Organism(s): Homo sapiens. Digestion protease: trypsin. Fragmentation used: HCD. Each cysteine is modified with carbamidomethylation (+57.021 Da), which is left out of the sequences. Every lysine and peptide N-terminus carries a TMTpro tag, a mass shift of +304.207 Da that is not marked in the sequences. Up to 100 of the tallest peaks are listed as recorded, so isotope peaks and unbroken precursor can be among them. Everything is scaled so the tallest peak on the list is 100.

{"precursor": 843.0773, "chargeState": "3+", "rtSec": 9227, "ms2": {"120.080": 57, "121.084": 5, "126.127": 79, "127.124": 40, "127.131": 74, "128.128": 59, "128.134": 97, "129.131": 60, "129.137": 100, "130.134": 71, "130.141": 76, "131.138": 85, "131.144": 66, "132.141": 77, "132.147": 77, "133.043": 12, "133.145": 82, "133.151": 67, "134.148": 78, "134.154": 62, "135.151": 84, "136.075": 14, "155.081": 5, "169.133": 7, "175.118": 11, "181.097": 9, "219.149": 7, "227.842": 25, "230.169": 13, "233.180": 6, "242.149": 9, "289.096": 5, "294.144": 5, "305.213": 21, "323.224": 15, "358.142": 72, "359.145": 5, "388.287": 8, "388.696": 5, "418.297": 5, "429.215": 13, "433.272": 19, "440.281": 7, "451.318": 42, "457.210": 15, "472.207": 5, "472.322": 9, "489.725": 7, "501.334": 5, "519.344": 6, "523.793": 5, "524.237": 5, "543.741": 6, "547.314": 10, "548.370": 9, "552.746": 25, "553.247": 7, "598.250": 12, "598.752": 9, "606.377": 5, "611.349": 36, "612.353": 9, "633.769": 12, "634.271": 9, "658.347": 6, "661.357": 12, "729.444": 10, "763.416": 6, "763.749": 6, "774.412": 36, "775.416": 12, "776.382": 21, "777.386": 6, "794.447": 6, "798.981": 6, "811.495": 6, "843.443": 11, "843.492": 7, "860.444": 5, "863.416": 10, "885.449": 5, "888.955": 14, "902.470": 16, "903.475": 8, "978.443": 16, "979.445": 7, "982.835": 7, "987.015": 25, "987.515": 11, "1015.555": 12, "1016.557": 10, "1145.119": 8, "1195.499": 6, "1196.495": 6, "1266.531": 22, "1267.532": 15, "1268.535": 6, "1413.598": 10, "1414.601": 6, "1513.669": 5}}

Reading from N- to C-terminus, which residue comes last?
The residue is lysine (K).

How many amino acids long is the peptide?
16 residues long.

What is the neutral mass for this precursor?
It is 2526.210 Da, since (m/z − 1.00728) × 3 gives that value.

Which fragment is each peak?
451.318 y1 | 611.349 y2 | 774.412 y3 | 902.470 y4 | 1015.555 y5 | 433.272 b1 | 547.314 b2 | 661.357 b3 | 776.382 b4 | 863.416 b5 | 978.443 b6 | 1195.499 b8 | 1266.531 b9 | 1413.598 b10 | 885.449 y4-NH3 | 289.096 internal-CGA | 120.080 imm. F | 133.043 imm. C(cam) | 136.075 imm. Y | 305.213 intact tag | 126.127 reporter ion | 127.124 reporter ion | 127.131 reporter ion | 128.128 reporter ion | 128.134 reporter ion | 129.131 reporter ion | 129.137 reporter ion | 130.134 reporter ion | 130.141 reporter ion | 131.138 reporter ion | 131.144 reporter ion | 132.141 reporter ion | 132.147 reporter ion | 133.145 reporter ion | 133.151 reporter ion | 134.148 reporter ion | 134.154 reporter ion | 135.151 reporter ion | 121.084 imm. F isotope | 612.353 y2 isotope | 775.416 y3 isotope | 777.386 b4 isotope | 903.475 y4 isotope | 979.445 b6 isotope | 1016.557 y5 isotope | 1196.495 b8 isotope | 1267.532 b9 isotope | 1268.535 b9 2nd isotope | 1414.601 b10 isotope

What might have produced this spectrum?
QNNDSDCGAFVLQYCK 0.99

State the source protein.
Sentrin-specific protease 3 (SENP3, Q9H4L4), residues 526 to 541.

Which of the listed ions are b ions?
b1, b2, b3, b4, b5, b6, b8, b9 and b10.

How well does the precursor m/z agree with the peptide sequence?
Computed m/z 843.0782, giving -1.1 ppm error.

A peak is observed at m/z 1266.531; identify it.
The signal at m/z 1266.531 corresponds to b9, namely the first 9 residues (QNNDSDCGA), charge 1+.